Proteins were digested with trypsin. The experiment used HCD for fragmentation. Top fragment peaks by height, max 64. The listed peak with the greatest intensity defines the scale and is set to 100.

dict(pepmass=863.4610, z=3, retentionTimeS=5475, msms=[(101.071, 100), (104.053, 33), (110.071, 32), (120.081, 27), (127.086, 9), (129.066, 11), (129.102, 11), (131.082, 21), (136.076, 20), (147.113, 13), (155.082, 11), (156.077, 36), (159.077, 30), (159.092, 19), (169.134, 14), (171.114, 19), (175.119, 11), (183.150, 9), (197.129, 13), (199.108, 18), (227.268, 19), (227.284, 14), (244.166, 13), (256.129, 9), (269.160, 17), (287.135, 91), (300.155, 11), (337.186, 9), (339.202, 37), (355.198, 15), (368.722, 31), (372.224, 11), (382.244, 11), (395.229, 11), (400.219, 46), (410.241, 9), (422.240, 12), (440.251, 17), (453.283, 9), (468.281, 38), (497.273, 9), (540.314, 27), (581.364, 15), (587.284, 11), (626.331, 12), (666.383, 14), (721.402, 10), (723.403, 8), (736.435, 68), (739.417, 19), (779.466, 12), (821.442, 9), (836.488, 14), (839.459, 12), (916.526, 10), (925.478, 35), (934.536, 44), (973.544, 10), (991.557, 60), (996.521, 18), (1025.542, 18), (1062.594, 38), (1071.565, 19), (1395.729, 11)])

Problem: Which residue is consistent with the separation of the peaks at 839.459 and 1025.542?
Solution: Observed difference: 186.083. Matching residue: tryptophan (W). Residue mass: 186.079.

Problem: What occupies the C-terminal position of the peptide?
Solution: Histidine, H.

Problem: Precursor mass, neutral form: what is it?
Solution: 2587.361 Da [(m/z − 1.00728) × 3].

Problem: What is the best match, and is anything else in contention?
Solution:
- SAQLPLQTWLADAMAGPTPVSALIH [firm, 99%]

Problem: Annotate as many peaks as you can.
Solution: {"immonium Q": 101.07, "immonium M": 104.05, "immonium H": 110.07, "internal GP-CO": 127.09, "internal AG": 129.07, "a(2)": 131.08, "internal GP": 155.08, "y(1)": 156.08, "b(2)": 159.08, "immonium W": 159.09, "internal PV-CO": 169.13, "internal PT-CO": 171.11, "internal PV": 197.13, "internal PT": 199.11, "internal GPT": 256.13, "y(2)": 269.16, "b(3)": 287.14, "internal LAD": 300.16, "internal QLP": 339.20, "internal PVSA": 355.20, "y(7)++": 368.72, "a(4)": 372.22, "y(3)": 382.24, "internal PTPV": 395.23, "b(4)": 400.22, "y(8)-H2O++": 410.24, "internal PLQT": 440.25, "y(4)": 453.28, "internal PVSAL": 468.28, "b(5)": 497.27, "y(5)": 540.31, "internal PVSALI": 581.36, "internal PLQTW": 626.33, "y(7)": 736.44, "internal PLQTWL": 739.42, "b(8)": 839.46, "y(9)-H2O": 916.53, "y(9)": 934.54, "y(10)-H2O": 973.54, "y(10)": 991.56, "b(9)": 1025.54, "y(11)": 1062.59, "b(13)": 1395.73}

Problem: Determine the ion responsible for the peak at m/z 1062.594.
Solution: Assignment for m/z 1062.594: y(11), i.e. the last 11 residues (AGPTPVSALIH), charge 1+.

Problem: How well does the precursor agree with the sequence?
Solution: Error in ppm: +5.5 (calculated m/z 863.4562).

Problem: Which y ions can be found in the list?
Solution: y1, y2, y3, y4, y5, y7, y9, y10 and y11.

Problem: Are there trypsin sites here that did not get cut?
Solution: None present.